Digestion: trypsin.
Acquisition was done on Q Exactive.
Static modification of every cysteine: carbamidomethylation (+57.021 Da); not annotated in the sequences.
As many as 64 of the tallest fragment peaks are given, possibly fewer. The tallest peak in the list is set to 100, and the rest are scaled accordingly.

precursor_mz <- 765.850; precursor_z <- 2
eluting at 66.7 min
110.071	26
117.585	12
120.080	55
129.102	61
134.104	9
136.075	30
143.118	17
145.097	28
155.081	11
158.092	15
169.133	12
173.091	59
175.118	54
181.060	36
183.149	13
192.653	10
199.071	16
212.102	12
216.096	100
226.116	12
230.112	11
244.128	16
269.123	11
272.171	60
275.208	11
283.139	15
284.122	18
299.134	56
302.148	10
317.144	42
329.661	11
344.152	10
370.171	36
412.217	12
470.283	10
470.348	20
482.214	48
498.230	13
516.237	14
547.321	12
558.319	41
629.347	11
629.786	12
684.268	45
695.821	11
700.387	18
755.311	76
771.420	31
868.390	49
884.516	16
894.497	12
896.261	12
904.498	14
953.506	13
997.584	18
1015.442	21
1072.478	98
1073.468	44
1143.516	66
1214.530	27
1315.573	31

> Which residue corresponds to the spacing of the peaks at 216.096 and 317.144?
The residue matching the gap of 101.048 is threonine (T), residue mass 101.048.

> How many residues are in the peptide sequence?
Residue count: 14.

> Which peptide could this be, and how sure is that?
SQTAAGFLASDFCR (confidence 0.99)

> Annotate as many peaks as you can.
immonium F at 120.080; internal TA-CO at 145.097; internal TA-H2O at 155.081; y1-NH3 at 158.092; internal TA at 173.091; y1 at 175.118; b2-NH3 at 199.071; internal QT-H2O at 212.102; b2 at 216.096; internal TAA-H2O at 226.116; internal QT at 230.112; internal TAA at 244.128; b3-H2O at 299.134; b3 at 317.144; b4-H2O at 370.171; y3 at 482.214; b6-H2O at 498.230; b6 at 516.237; y5 at 684.268; y6 at 755.311; y7 at 868.390; y9 at 1072.478; y10 at 1143.516

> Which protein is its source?
Type 2 DNA topoisomerase 6 subunit B (top6B, A0A0K2GCK6), residues 298 to 311.

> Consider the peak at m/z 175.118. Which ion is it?
m/z 175.118 is due to y1, that is, the last residue (R), charge 1+.

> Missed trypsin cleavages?
None were missed.